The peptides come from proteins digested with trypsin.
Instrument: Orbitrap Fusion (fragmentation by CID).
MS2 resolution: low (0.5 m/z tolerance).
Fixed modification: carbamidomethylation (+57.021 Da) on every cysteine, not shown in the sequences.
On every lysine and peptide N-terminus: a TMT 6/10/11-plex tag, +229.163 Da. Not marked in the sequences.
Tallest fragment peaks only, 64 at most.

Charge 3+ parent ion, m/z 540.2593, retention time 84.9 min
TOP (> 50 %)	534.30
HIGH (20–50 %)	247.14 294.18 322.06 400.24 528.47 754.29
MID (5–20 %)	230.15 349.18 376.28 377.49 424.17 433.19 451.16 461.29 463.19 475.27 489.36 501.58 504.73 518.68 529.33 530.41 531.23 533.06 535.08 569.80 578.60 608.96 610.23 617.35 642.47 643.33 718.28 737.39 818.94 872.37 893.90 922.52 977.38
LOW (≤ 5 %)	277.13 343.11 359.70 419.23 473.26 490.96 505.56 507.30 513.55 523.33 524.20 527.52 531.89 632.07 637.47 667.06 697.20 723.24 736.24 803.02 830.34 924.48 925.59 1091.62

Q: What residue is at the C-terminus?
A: Arginine [R].

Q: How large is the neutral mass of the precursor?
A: Applying (m/z − 1.00728) × 3 yields 1617.756 Da.

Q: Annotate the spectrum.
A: y3+ (463.19) | y4+ (610.23) | y5+ (697.20) | y5++ (349.18) | y6+ (754.29) | y6++ (377.49) | y7++ (451.16) | b3+ (617.35) | b4+ (718.28) | b5++ (433.19) | b6+ (922.52) | b5-H2O++ (424.17) | b8-H2O++ (569.80) | a2+ (475.27) | precursor-H2O+++ (534.30)

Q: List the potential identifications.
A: CINTFGSFQCR [99%]

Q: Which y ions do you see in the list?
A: y3, y4, y5, y6 and y7.

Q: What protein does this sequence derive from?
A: Fibrillin-1 (FBN1, P35555), residues 1622 to 1632.